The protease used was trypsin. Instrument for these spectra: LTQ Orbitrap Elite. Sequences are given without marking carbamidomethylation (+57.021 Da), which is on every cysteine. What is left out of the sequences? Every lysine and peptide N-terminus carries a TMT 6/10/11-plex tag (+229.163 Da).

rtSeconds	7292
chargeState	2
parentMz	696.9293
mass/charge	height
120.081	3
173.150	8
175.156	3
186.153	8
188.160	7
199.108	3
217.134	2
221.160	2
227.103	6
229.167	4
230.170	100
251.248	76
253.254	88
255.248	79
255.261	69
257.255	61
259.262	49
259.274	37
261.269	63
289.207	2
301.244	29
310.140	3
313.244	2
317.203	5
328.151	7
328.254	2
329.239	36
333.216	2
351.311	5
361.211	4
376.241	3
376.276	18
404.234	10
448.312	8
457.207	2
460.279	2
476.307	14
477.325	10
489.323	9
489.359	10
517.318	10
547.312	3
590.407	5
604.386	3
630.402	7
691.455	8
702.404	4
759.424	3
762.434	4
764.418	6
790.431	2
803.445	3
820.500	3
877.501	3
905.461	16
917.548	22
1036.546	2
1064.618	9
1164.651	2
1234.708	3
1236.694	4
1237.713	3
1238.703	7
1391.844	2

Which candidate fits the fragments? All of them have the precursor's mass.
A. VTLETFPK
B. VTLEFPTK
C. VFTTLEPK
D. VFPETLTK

D fits best. Compare the matched b and y ions: 3 for A, 4 for B, 5 for C and 11 for D.

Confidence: very strong
Marked peaks: y1 376.276 | y2 477.325 | y3 590.407 | y4 691.455 | y5 820.500 | y6 917.548 | y7 1064.618 | b1 329.239 | b2 476.307 | b4 702.404 | b5 803.445 | a1 301.244 | a2 448.312 | immonium F 120.081 | cleaved tag 230.170